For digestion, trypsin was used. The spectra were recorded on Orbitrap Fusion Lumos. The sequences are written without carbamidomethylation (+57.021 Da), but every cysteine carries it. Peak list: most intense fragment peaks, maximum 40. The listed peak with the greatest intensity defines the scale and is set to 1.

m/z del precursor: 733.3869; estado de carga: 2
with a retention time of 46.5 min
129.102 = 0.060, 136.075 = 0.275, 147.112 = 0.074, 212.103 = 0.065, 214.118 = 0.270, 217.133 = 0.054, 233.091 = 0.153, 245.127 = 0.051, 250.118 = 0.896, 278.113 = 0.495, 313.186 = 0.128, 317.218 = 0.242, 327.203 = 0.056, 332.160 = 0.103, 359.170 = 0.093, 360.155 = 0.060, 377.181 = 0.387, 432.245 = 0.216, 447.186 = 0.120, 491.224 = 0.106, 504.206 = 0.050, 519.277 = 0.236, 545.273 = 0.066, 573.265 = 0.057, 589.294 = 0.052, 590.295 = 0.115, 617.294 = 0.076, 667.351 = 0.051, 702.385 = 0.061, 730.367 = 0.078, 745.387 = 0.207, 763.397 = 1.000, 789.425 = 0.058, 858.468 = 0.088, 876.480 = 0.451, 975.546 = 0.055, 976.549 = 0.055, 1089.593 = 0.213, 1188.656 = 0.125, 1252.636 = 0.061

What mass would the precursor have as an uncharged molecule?
(m/z − 1.00728) × 2 = 1464.759 Da.

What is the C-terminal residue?
K, that is, lysine.

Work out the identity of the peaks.
y1+ at 147.112, y3+ at 317.218, y4+ at 432.245, y5+ at 519.277, y7+ at 763.397, y8+ at 876.480, y9+ at 975.546, y10+ at 1089.593, y11+ at 1188.656, b2+ at 278.113, b3+ at 377.181, b4+ at 491.224, b5+ at 590.295, y1-H2O+ at 129.102, y7-H2O+ at 745.387, y8-H2O+ at 858.468, b3-H2O+ at 359.170, b3-NH3+ at 360.155, b5-NH3+ at 573.265, a2+ at 250.118, int(VN) at 214.118, int(PF-CO) at 217.133, int(PF) at 245.127, int(VNV) at 313.186, int(NVL) at 327.203, int(PFS) at 332.160, int(PFSN[Deamidated]) at 447.186, int(PFSN[Deamidated]G) at 504.206, int(PFSN[Deamidated]GI) at 617.294, imm(Y) at 136.075, y9+ M+1 at 976.549

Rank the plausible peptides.
NYVNVLPFSN[Deamidated]GIK
Confidence: 99%
Lower-ranked matches: -

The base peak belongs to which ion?
m/z 763.397 = y7+; the last 7 residues (PFSNGIK), charge 1+.